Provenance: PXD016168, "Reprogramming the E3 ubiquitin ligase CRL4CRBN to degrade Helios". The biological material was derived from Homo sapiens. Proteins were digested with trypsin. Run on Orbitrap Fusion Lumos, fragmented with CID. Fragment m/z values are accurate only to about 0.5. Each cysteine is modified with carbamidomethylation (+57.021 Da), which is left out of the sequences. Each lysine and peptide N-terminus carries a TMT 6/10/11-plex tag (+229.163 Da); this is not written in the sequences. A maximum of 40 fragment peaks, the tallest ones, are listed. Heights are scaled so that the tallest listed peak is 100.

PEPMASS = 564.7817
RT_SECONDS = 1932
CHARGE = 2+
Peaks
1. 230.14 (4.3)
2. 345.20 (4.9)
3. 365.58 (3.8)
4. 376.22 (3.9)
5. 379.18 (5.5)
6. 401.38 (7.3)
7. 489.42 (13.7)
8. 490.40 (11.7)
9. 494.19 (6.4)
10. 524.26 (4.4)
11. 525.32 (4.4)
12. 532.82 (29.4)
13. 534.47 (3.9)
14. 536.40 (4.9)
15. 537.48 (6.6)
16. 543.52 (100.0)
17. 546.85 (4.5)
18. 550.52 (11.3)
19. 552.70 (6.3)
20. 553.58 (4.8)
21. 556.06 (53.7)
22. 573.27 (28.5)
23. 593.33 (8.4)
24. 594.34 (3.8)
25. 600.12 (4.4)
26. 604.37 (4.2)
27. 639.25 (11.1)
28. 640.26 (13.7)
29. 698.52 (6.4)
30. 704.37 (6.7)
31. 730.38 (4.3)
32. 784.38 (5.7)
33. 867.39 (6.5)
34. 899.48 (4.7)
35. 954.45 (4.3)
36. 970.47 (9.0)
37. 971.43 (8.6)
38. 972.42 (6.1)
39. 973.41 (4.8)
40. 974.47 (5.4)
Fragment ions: 345.20 = b1, 556.06 = precursor-H2O^2+, 573.27 = b3, 704.37 = b4, 784.38 = y6, 867.39 = b5, 954.45 = b6
Proposed sequence: DLDMYSR
Certainty: good
Alternative assignments: none in contention
Calculated monoisotopic mass: 1127.5484 Da | Error: +0.4 ppm | Explained intensity: 25% | Bonds covered: 5 of 6 | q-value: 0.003 | Protein: Dynamin-binding protein (DNMBP, Q6XZF7) | Protein positions: 704-710 | Species: Homo sapiens | Measured neutral mass: 1127.549 Da